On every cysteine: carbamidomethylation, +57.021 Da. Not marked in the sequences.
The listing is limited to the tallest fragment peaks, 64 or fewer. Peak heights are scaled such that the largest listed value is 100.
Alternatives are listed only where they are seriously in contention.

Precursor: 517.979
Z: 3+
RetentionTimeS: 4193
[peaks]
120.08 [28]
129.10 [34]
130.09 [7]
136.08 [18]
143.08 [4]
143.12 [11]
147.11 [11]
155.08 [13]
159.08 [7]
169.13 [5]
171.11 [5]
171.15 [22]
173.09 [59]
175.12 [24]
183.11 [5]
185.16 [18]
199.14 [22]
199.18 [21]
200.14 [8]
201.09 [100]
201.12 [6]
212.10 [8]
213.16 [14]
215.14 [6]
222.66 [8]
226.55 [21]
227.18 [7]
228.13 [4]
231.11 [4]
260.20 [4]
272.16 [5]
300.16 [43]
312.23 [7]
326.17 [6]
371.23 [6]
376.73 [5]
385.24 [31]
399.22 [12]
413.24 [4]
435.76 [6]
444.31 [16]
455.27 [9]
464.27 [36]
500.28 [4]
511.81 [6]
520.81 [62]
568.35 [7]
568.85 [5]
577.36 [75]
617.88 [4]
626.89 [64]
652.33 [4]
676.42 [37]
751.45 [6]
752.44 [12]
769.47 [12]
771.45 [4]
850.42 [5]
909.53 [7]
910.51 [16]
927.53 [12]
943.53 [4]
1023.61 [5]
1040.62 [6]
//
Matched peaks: 143.12 [int. IG-CO], 159.08 [int. GT], 171.11 [int. IG], 171.15 [int. VV-CO], 173.09 [a2], 175.12 [y1], 185.16 [int. VI-CO], 199.14 [int. VV], 199.18 [int. II-CO], 201.09 [b2], 213.16 [int. VI], 222.66 [y3^2], 227.18 [int. II], 272.16 [a3], 300.16 [b3], 312.23 [int. VVI], 326.17 [int. PID], 371.23 [a4], 376.73 [y6-NH3^2], 385.24 [y6^2], 399.22 [b4], 435.76 [y7^2], 444.31 [y3], 455.27 [y8-H2O^2], 464.27 [y8^2], 511.81 [y9-H2O^2], 520.81 [y9^2], 568.35 [y10-H2O^2], 568.85 [y10-NH3^2], 577.36 [y10^2], 617.88 [y11-H2O^2], 626.89 [y11^2], 676.42 [y12^2], 751.45 [y6-H2O], 752.44 [y6-NH3], 769.47 [y6], 909.53 [y8-H2O], 910.51 [y8-NH3], 927.53 [y8], 1040.62 [y9]
Shortlist:
1) AEVVIIGTPIDLRR - confident
Modified residues: none
Formula: C69H122N20O20
Calculated monoisotopic mass: 1550.9144 Da
Intensity explained: 79%
Bonds covered: 9 of 13
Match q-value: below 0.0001
Protein match: GTPase (Ferpe_0985, H9UC52)
Taxon: Fervidobacterium pennivorans

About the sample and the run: The sample was sourced from Fervidobacterium pennivorans DSM 9078. Sample conditions: strain: DSM 9078; genome: CP003260. Proteolysis was carried out with trypsin. Spectra were acquired on Orbitrap Exploris 480.